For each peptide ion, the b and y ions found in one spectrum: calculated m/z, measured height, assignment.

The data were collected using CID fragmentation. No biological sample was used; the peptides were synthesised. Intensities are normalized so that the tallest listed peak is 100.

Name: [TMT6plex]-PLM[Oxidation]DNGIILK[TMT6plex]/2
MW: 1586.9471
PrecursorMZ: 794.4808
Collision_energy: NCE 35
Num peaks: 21
376.276 50 y_1
440.307 17 b_2
443.800 2 y_6++
489.360 37 y_2
501.313 1 y_7++
574.831 4 y_8++
587.342 9 b_3
602.444 35 y_3
631.373 1 y_9++
702.369 56 b_4
715.528 21 y_4
772.549 72 y_5
816.412 5 b_5
873.434 7 b_6
886.592 100 y_6
986.518 20 b_7
1001.619 21 y_7
1099.602 24 b_8
1148.655 27 y_8
1212.686 27 b_9
1261.739 3 y_9

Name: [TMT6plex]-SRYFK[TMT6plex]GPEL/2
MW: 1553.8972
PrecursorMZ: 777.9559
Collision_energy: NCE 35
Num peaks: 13
473.303 4 b_2
570.850 18 b_5++
599.361 11 b_6++
619.858 2 y_8++
636.367 1 b_3
647.887 6 b_7++
712.409 100 b_8++
772.477 2 y_5
783.435 1 b_4
919.545 4 y_6
1082.608 8 y_7
1140.693 1 b_5
1197.714 2 b_6

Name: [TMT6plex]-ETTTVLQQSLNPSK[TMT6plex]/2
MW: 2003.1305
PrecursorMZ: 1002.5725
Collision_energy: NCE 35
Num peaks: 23
359.213 6 b_1
376.276 20 y_1
460.260 4 b_2
463.308 6 y_2
560.361 100 y_3
561.308 24 b_3
622.364 2 y_9++
662.356 24 b_4
674.403 39 y_4
761.424 52 b_5
772.946 2 y_12++
787.488 14 y_5
874.508 87 b_6
1130.637 57 y_8
1217.657 19 b_9
1243.721 52 y_9
1330.742 17 b_10
1342.789 13 y_10
1443.837 15 y_11
1444.785 77 b_11
1544.885 9 y_12
1628.869 9 b_13
1645.932 9 y_13

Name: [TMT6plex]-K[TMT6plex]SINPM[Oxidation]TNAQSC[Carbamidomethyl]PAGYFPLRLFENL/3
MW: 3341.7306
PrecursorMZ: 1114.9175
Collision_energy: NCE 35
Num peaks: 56
394.276 4 b_3++
451.297 14 b_4++
499.824 8 b_5++
501.293 2 y_8++
573.341 6 b_6++
587.428 14 b_1
623.865 8 b_7++
674.460 10 b_2
680.887 29 b_8++
684.869 27 y_11++
716.405 35 b_9++
768.914 18 y_13++
780.434 35 b_10++
787.544 18 b_3
791.441 35 y_6
823.950 29 b_11++
848.929 25 y_14++
892.445 4 y_15++
901.587 90 b_4
903.966 57 b_12++
904.525 33 y_7
952.492 4 b_13++
956.475 22 y_16++
988.011 37 b_14++
991.993 2 y_17++
998.640 4 b_5
1001.578 100 y_8
1016.521 27 b_15++
1049.015 10 y_18++
1098.053 25 b_16++
1099.539 6 y_19++
1145.675 6 b_6
1148.646 67 y_9
1171.587 67 b_17++
1173.056 14 y_20++
1221.583 37 y_21++
1246.723 8 b_7
1276.656 12 b_19++
1278.604 6 y_22++
1311.710 16 y_10
1354.706 18 b_20++
1360.766 8 b_8
1368.731 41 y_11
1411.248 8 b_21++
1431.803 10 b_9
1439.768 10 y_12
1484.782 16 b_22++
1536.821 94 y_13
1549.304 12 b_23++
1559.862 10 b_10
1646.894 6 b_11
1696.852 18 y_14
1783.884 27 y_15
1806.924 6 b_12
1911.942 8 y_16
1982.979 4 y_17

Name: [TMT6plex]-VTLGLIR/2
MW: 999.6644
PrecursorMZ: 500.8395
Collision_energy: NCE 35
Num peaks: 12
175.119 31 y_1
229.658 2 y_4++
288.203 2 y_2
329.239 20 b_1
430.286 10 b_2
458.309 9 y_4
543.370 9 b_3
571.393 8 y_5
600.392 33 b_4
672.440 51 y_6
713.476 100 b_5
826.560 54 b_6

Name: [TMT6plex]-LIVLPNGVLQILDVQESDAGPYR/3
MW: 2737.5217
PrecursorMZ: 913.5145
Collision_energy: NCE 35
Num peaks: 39
339.664 1 y_6++
343.254 17 b_1
435.235 48 y_3
447.701 9 y_8++
456.338 22 b_2
492.257 100 y_4
511.731 3 y_9++
555.407 70 b_3
561.265 5 y_10++
563.294 41 y_5
618.778 5 y_11++
668.491 88 b_4
675.320 7 y_12++
678.321 59 y_6
731.862 10 y_13++
765.544 64 b_5
795.892 10 y_14++
852.434 9 y_15++
879.586 23 b_6
894.395 64 y_8
901.968 34 y_16++
930.479 2 y_17++
936.608 14 b_7
1022.454 67 y_9
1035.676 45 b_8
1092.568 7 y_20++
1121.522 19 y_10
1142.103 7 y_21++
1148.760 24 b_9
1198.645 8 y_22++
1236.549 35 y_11
1276.819 14 b_10
1349.633 19 y_12
1389.903 21 b_11
1502.987 27 b_12
1590.776 5 y_14
1618.014 6 b_13
1717.083 28 b_14
1845.141 1 b_15

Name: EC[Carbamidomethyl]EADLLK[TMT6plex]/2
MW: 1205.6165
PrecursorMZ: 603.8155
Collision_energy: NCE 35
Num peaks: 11
290.081 2 b_2
376.276 100 y_1
419.123 2 b_3
459.279 1 y_6++
489.360 72 y_2
490.160 16 b_4
717.471 15 y_4
718.271 23 b_6
788.508 7 y_5
831.355 30 b_7
917.551 6 y_6

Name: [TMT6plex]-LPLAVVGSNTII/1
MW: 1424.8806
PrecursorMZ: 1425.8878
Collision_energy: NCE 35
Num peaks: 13
440.307 1 b_2
553.391 12 b_3
624.428 34 b_4
703.398 3 y_7
723.497 51 b_5
802.467 1 y_8
822.565 69 b_6
879.586 23 b_7
966.619 20 b_8
1080.661 36 b_9
1083.641 26 y_11
1181.709 63 b_10
1294.793 100 b_11

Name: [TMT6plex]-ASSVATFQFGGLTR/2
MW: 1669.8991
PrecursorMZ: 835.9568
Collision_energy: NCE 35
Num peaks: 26
276.167 3 y_2
301.207 19 b_1
388.239 23 b_2
389.251 3 y_3
389.714 1 y_7++
446.272 6 y_4
475.271 49 b_3
503.294 14 y_5
574.340 56 b_4
645.377 57 b_5
650.362 25 y_6
746.425 43 b_6
778.421 22 y_7
893.493 21 b_7
925.489 40 y_8
1021.552 47 b_8
1026.537 59 y_9
1097.574 100 y_10
1168.620 20 b_9
1196.642 34 y_11
1225.641 11 b_10
1282.663 14 b_11
1283.674 39 y_12
1370.706 62 y_13
1395.747 10 b_12
1496.795 15 b_13

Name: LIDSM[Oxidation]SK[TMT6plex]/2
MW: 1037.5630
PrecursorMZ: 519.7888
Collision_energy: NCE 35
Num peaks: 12
227.175 19 b_2
342.202 17 b_3
349.191 7 y_4++
376.276 34 y_1
406.705 32 y_5++
429.234 10 b_4
463.308 100 y_2
576.270 16 b_5
610.343 24 y_3
663.302 6 b_6
697.375 35 y_4
812.402 92 y_5

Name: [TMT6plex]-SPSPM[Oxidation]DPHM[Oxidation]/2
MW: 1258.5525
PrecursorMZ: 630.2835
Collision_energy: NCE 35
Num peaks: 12
303.112 3 y_2
317.202 2 b_1
400.165 43 y_3
501.287 3 b_3
515.192 2 y_4
547.761 14 b_8++
598.340 100 b_4
745.375 1 b_5
759.280 1 y_6
860.402 69 b_6
943.365 2 y_8
1094.514 2 b_8